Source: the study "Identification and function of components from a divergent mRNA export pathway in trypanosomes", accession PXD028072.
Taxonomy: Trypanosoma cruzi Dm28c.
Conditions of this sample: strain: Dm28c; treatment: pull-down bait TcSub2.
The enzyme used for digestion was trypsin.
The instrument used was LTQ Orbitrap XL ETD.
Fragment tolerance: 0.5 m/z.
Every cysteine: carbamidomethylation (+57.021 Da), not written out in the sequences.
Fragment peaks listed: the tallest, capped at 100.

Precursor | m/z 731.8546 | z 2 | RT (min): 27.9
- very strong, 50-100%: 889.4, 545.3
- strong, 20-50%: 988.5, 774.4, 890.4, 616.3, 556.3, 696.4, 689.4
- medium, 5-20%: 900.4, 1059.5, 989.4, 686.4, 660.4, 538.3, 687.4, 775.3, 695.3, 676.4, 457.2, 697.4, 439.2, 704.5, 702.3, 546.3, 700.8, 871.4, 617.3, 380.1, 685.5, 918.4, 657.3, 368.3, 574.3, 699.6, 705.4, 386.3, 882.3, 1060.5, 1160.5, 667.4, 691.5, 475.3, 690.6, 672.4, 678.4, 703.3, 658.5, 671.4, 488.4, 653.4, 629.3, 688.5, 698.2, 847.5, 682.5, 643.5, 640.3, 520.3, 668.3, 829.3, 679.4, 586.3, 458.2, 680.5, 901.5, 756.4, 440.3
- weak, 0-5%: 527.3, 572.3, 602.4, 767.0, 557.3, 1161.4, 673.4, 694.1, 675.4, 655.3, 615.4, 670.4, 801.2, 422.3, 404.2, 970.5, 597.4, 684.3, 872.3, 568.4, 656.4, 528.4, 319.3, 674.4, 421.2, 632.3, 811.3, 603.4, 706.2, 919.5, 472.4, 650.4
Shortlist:
1. ASGSTAVDGTAPEATK	99%
Modified residues: none | Mass error: -0.0 ppm | Share of listed intensity explained: 56% | Source protein: RNA helicase (TCDM_00573, V5BSE1) | Protein's organism: Trypanosoma cruzi | Neutral mass: 1461.695 Da
Labelled peaks:
ion	m/z
y3+	319.3
b5+	404.2
b6-H2O+	457.2
b6-H2O+ isotope	458.2
b6+	475.3
y5-H2O+	527.3
y5+	545.3
b7-H2O+	556.3
b7+	574.3
y6+	616.3
y6+ isotope	617.3
b8-H2O+	671.4
b8+	689.4
b8+ isotope	690.6
y15++	696.4
y8-H2O+	756.4
y8+	774.4
y8+ isotope	775.3
b10-H2O+	829.3
b10+	847.5
y9-H2O+	871.4
y9-H2O+ isotope	872.3
y9+	889.4
y9+ isotope	890.4
b11-H2O+	900.4
b11-H2O+ isotope	901.5
b11+	918.4
b11+ isotope	919.5
y10-H2O+	970.5
y10+	988.5
y10+ isotope	989.4
y11+	1059.5
y11+ isotope	1060.5
y12+	1160.5
y12+ isotope	1161.4